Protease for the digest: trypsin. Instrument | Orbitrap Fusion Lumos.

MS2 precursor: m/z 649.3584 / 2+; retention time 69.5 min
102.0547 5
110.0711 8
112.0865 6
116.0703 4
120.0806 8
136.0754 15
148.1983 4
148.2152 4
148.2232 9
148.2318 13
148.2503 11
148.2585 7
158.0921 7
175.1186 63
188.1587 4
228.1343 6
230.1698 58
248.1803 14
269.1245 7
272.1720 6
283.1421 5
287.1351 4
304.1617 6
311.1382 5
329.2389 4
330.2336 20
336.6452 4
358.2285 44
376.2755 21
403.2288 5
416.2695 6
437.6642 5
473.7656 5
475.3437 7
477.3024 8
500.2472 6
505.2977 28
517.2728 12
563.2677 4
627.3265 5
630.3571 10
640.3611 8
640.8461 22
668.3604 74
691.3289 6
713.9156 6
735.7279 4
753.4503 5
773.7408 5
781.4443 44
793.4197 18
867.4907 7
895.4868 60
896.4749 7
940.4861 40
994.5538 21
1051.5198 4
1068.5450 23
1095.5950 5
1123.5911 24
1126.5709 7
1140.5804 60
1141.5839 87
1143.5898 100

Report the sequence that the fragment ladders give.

With a charge of 2+, the precursor at m/z 649.3584 amounts to 1296.702 Da as a neutral molecule.

For the y series, read from the C-terminus and start from water plus a proton (19.018):
y1 175.1186: +156.1008 = R
y2 304.1617: +129.0431 = E
y3 403.2288: +99.0671 = V
y4 517.2728: +114.0440 = N
y5 630.3571: +113.0843 = L/I
y6 793.4197: +163.0626 = Y
y7 940.4861: +147.0664 = F
Last y ion to whole peptide (MH+): 357.22 = Q with the terminal +229.16

The b ions, taken from the N-terminus, build up from a proton (1.007):
b1 358.2285: +357.2212 = Q with the terminal +229.16
b2 505.2977: +147.0692 = F
b3 668.3604: +163.0627 = Y
b4 781.4443: +113.0839 = L/I
b5 895.4868: +114.0425 = N
b6 994.5538: +99.0670 = V
b7 1123.5911: +129.0373 = E
Going from the last b ion to the whole peptide (MH+ minus water): 156.11 = R

The matched peptide is [TMT6plex]-QFYINVER, calculated mass 1296.703 Da. The mass differences alone cannot distinguish L from I.

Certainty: 0.99
Matched peaks: 102.0547 is Imm-E; 112.0865 is Imm-R-NH3; 120.0806 is Imm-F; 136.0754 is Imm-Y; 158.0921 is y1-NH3; 175.1186 is y1; 228.1343 is internal-IN; 230.1698 is tag ion; 283.1421 is internal-FY-CO; 287.1351 is y2-NH3; 304.1617 is y2; 311.1382 is internal-FY; 330.2336 is a1; 358.2285 is b1; 403.2288 is y3; 477.3024 is a2; 500.2472 is y4-NH3; 505.2977 is b2; 517.2728 is y4; 630.3571 is y5; 640.8461 is p-NH3^2+; 668.3604 is b3; 753.4503 is a4; 781.4443 is b4; 793.4197 is y6; 867.4907 is a5; 895.4868 is b5; 940.4861 is y7; 994.5538 is b6; 1123.5911 is b7